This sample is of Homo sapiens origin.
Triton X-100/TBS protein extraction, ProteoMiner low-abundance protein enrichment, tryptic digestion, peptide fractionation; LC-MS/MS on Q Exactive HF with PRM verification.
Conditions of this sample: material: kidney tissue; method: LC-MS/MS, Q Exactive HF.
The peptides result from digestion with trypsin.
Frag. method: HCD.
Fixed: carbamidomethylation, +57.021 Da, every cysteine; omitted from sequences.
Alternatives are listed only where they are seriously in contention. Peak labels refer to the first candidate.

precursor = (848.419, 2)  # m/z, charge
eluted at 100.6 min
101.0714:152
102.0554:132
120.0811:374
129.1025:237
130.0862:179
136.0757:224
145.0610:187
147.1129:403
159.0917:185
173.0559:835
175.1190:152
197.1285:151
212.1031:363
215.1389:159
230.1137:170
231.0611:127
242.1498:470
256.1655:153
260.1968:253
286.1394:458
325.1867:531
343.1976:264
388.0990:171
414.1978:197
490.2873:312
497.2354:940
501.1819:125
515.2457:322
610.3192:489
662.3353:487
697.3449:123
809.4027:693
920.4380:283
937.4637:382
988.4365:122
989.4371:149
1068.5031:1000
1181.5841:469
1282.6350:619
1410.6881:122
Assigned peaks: 147.1129 y(1) +K | 260.1968 y(2) +I | 490.2873 y(4) +TE | 662.3353 y(6) +GD | 809.4027 y(7) +F | 937.4637 y(8) +Q | 1068.5031 y(9) +M | 1181.5841 y(10) +L | 1282.6350 y(11) +T | 1410.6881 y(12) +Q | 173.0559 b(1) +(carb)-E | 286.1394 b(2) +I | 414.1978 b(3) +Q | 515.2457 b(4) +T | 129.1025 y(1)-H2O | 130.0862 y(1)-NH3 | 920.4380 y(8)-NH3 | 497.2354 b(4)-H2O | 610.3192 b(5)-H2O | 145.0610 a(1) | 197.1285 int(TL-H2O) | 212.1031 int(QT-H2O) | 215.1389 int(TL) | 230.1137 int(QT) | 242.1498 int(IQ) | 325.1867 int(IQT-H2O) | 343.1976 int(IQT) | 101.0714 immonium Q | 102.0554 immonium E | 120.0811 immonium F
Sequences that fit: {"(carb)-EIQTLMQFGDTEIK": 0.99}
Molecular formula: C73H118N18O26S
Theoretical neutral mass: 1694.8185 Da
Explained intensity: 88%
Bonds covered: 11 of 13
Source protein: Heat shock 70 kDa protein 12A (HSPA12A, O43301)
Organism: Homo sapiens
Order not fixed by the main ion series: G9-D10, T11-E12